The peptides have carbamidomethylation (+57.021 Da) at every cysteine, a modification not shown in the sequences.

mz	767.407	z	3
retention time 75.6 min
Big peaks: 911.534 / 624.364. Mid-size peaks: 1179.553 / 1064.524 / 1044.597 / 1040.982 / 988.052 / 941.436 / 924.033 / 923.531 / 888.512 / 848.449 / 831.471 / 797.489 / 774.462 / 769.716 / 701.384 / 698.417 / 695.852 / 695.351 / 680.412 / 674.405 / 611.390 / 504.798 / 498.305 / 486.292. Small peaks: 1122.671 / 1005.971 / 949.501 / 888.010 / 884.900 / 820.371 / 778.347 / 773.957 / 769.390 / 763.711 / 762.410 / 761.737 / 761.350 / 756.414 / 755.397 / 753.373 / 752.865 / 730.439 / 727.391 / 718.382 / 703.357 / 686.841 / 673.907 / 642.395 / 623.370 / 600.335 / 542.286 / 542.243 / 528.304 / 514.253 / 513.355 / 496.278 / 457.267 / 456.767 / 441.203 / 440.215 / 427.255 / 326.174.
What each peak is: {"486.292": "y4", "600.335": "y5", "701.384": "y6", "848.449": "y7", "949.501": "y8", "1064.524": "y9", "1179.553": "y10", "695.351": "y12^2+", "498.305": "b4", "611.390": "b5", "698.417": "b6", "797.489": "b7", "911.534": "b8", "504.798": "b9^2+", "686.841": "y12-NH3^2+", "680.412": "b6-H2O", "496.278": "b9-NH3^2+", "718.382": "b13-NH3^2+", "761.737": "precursor-NH3^3+", "326.174": "internal PLD", "440.215": "internal NPLD", "542.243": "internal PLDDT", "695.852": "y12^2+ 13C"}
Call: RVEIISVNPLDDTFTNPELK (confident)
Formula: C102H166N26O34
Monoisotopic mass: 2299.2060 Da
Matched intensity: 47%
Bond coverage: 13 of 19
Measured neutral mass: 2299.199 Da
Probably co-isolated: TLLEALDAVIPPSRPTDKPLR/3 at m/z 768.11, with b4 457.267, y4 513.355, b5 528.304, b7 756.414

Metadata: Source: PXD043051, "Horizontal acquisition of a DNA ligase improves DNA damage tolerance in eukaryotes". The biological source of the sample is Adineta vaga. Experimental condition: material: whole animal soluble protein extract. Cleavage enzyme: trypsin. Acquisition was done on timsTOF Pro.